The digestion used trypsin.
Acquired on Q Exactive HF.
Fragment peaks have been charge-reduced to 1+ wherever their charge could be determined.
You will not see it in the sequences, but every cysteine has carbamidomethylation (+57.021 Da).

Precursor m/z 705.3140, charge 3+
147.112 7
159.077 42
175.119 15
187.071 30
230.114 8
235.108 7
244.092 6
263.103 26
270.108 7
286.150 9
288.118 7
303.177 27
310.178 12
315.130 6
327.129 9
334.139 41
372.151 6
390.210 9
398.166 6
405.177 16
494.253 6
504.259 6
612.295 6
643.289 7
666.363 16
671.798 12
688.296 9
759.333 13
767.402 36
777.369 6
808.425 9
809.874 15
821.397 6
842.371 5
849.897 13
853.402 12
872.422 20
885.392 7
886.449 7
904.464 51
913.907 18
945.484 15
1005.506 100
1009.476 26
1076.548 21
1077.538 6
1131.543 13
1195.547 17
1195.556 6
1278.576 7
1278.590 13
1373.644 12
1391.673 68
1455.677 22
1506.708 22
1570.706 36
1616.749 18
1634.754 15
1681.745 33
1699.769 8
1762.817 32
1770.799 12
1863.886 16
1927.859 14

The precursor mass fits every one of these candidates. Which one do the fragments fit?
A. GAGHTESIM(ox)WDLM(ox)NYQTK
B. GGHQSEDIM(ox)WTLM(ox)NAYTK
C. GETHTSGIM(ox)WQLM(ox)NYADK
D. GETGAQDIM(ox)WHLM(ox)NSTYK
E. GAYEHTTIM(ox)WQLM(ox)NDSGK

D, i.e. GETGAQDIM(ox)WHLM(ox)NSTYK. b and y ions that find a matching peak: 1 for A, 1 for B, 5 for C, 16 for D and 3 for E.

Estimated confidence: 99%
Identified fragments:
y1	147.112
a2	159.077
b2	187.071
TGA internal	230.114
b3-H2O	270.108
b3	288.118
y2	310.178
AQD internal	315.130
b4-H2O	327.129
GAQD internal	372.151
b5-H2O	398.166
y5	612.295
y16^3	643.289
y10^2	671.798
y6	759.333
y13^2	849.897
y14-CH4SO^2	853.402
y7	872.422
y14^2	885.392
y15^2	913.907
y8-CH4SO	945.484
y8	1009.476
y9	1195.556
y10-CH4SO	1278.590
y11-CH4SO	1391.673
y11	1455.677
y12-CH4SO	1506.708
y12	1570.706
y13-CH4SO	1634.754
y13-NH3	1681.745
y15-CH4SO	1762.817
y16	1927.859